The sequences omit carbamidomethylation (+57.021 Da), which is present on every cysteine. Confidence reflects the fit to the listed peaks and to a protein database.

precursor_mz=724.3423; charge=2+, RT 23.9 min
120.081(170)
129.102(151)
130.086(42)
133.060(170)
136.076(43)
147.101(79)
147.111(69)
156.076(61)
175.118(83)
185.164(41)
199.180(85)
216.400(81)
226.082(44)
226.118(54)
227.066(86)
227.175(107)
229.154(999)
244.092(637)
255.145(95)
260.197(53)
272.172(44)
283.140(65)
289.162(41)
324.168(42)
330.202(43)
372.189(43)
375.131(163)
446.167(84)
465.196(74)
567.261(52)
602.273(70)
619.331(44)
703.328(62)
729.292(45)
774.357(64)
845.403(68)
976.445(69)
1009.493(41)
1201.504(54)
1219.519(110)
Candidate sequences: {"DQMAATEQDKTPL": "85%"}
PTMs: none
Formula: C59H98N16O24S
Theoretical neutral mass: 1446.6661 Da
Precursor mass error: +2.8 ppm
Matched intensity: 52%
Organism: Mus musculus
Precursor neutral mass: 1446.670 Da
Order taken from the database: D1-Q2, A5-K10, P12-L13
Assignments: b2-18 at 226.082; b2-17 at 227.066; y2 at 229.154; b2 at 244.092; y3 at 330.202; internal-QDK at 372.189; b3 at 375.131; b4 at 446.167; b7-18 at 729.292; b11-18 at 1201.504; b11 at 1219.519

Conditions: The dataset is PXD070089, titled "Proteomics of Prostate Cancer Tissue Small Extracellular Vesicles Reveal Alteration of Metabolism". Species: Mus musculus. Conditions of this sample: material: prostate tissue small extracellular vesicles; extract: ultracentrifugation with iodixanol density cushion. Digest: trypsin. Fragment spectra were generated by HCD and measured on Q Exactive HF.